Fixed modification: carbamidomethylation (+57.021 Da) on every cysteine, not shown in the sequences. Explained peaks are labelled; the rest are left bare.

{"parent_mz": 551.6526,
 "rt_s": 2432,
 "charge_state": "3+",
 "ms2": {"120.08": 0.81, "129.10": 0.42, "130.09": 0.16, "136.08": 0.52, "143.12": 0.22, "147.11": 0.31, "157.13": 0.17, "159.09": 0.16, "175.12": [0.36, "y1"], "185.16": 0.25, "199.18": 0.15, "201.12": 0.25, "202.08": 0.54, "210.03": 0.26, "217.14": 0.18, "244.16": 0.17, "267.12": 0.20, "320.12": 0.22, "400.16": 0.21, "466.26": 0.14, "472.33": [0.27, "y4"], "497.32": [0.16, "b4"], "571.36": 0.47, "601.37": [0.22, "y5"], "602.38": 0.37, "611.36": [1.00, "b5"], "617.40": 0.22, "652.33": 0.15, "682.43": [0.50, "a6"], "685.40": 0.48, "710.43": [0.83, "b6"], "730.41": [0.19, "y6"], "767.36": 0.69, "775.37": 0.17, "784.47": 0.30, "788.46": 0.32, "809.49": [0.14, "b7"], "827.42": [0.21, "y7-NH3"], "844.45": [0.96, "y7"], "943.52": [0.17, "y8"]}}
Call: RNILNVVNEEALLR
Estimated confidence: 99%
Modifications: none | Molecular formula: C71H125N23O22 | Monoisotopic mass: 1651.9370 Da | Mass error: -0.6 ppm | Cleavages seen: 8 of 13 | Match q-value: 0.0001 | Neutral mass: 1651.936 Da | Order not shown by the fragments: R1-L4, A11-L13

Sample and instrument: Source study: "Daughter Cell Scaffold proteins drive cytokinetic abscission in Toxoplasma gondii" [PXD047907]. Material from Toxoplasma gondii GT1 was analysed. Conditions of this sample: material: tachyzoites. Proteins were digested with trypsin. What were the spectra measured on? Q Exactive.